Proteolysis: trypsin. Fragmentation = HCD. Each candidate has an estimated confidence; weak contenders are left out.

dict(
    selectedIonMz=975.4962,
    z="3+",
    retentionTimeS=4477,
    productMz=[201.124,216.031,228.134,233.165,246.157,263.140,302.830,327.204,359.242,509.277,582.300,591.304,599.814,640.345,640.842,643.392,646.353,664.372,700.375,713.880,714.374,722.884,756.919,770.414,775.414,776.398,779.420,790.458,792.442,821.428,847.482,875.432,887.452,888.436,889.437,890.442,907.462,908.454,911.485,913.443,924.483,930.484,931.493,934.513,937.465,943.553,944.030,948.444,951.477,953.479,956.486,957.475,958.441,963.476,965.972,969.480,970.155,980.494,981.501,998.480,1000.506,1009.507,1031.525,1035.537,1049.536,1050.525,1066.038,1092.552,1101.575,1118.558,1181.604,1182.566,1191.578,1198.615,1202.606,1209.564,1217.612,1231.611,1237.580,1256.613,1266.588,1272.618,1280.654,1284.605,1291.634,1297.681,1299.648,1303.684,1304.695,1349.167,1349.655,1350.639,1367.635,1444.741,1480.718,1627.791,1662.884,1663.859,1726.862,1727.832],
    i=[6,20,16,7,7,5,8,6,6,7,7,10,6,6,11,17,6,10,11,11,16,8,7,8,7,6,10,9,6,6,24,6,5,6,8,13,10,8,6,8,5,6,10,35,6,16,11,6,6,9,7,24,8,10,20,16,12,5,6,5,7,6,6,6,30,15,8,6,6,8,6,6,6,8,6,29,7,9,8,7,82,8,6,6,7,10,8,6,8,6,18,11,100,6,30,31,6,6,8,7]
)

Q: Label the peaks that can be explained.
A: 246.157 = y2 +AR, 359.242 = y3 +L, 643.392 = y6 +GNL, 790.458 = y7 +F, 847.482 = y8 +G, 934.513 = y9 +S, 1049.536 = y10 +D, 1209.564 = y11 +C[Carbamidomethyl], 1266.588 = y12 +G, 1367.635 = y13 +T, 1480.718 = y14 +I, 1627.791 = y15 +F, 1726.862 = y16 +V, 1009.507 = y18(2+) +KY, 1299.648 = y23(2+), 1349.167 = y24(2+) +V, 228.134 = b2 +QV, 327.204 = b3 +V, 664.372 = b6 +SHL, 792.442 = b7 +Q, 907.462 = b8 +D, 1198.615 = b10 +KY, 599.814 = b10(2+), 1297.681 = b11 +V, 1444.741 = b12 +F, 722.884 = b12(2+), 779.420 = b13(2+) +I, 1031.525 = y10-H2O, 1191.578 = y11-H2O, 1000.506 = y18-H2O(2+), 775.414 = b7-NH3, 889.437 = b8-H2O, 890.442 = b8-NH3, 509.277 = b9-H2O(2+), 1181.604 = b10-NH3, 591.304 = b10-NH3(2+), 1280.654 = b11-NH3, 640.345 = b11-H2O(2+), 640.842 = b11-NH3(2+), 713.880 = b12-H2O(2+), 714.374 = b12-NH3(2+), 770.414 = b13-H2O(2+), 821.428 = b14-NH3(2+), 969.480 = precursor-H2O(3+), 263.140 = internal YV

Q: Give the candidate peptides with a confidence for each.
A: QVVSHLQDKYVFITGC[Carbamidomethyl]DSGFGNLLAR
Confidence: almost certain

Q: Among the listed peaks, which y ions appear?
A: y2, y3, y6, y7, y8, y9, y10, y11, y12, y13, y14, y15, y16, y18, y23 and y24.

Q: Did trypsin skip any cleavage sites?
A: Yes; the enzyme missed 1, after K9.

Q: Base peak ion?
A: The signal at m/z 1367.635 is annotated y13: the last 13 residues (TGCDSGFGNLLAR), charge 1+.